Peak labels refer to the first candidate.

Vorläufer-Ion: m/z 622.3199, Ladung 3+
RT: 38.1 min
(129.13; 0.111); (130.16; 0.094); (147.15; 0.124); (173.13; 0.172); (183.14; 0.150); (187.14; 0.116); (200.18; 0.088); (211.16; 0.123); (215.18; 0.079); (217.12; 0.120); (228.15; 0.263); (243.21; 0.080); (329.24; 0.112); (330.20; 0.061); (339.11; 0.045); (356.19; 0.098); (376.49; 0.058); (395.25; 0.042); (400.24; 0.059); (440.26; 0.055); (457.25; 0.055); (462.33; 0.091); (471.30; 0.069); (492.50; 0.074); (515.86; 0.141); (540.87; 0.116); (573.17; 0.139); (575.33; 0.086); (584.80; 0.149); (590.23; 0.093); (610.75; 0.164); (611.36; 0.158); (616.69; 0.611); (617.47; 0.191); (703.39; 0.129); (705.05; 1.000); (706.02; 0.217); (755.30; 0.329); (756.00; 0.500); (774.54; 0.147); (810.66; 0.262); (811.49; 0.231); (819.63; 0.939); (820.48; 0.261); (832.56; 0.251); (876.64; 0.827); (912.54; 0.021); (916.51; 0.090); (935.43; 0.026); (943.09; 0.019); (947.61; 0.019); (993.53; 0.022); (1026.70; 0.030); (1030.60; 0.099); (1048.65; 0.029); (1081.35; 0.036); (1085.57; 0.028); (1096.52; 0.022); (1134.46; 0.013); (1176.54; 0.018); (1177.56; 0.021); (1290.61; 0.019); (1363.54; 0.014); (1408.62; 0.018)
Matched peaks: 129.13 is y1-18, 147.15 is y1, 200.18 is a2, 211.16 is b2-17, 228.15 is b2, 339.11 is b3-17, 356.19 is b3, 395.25 is y8^3+, 440.26 is b4-17, 457.25 is b4, 462.33 is y3, 575.33 is y4, 584.80 is y13^3+, 616.69 is parent-18^3+, 703.39 is y5, 705.05 is y10^2+, 755.30 is y11^2+, 810.66 is y12-18^2+, 819.63 is y12^2+, 876.64 is y13^2+, 1026.70 is y7, 1290.61 is b10, 1408.62 is y10
Best candidate: LNQTPERWHQLWEK
Confidence in the match: secure
Elemental formula: C85H125N25O23 | Error: -0.1 ppm | Explained intensity: 56% | Bonds covered: 10 of 13 | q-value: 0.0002 | Measured neutral mass: 1863.938 Da | Stretches of unproven order: P5-E6, W8-H9, W12-E13

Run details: Sample organism: Mus musculus. Recorded for this sample: strain: Swiss; material: brain synaptic membrane fraction; time: postnatal day 15. The peptides result from digestion with trypsin. The fragmentation method was HCD, and the measurements were made on Orbitrap Fusion. Fragment masses are of low resolution, good to about 0.5 m/z.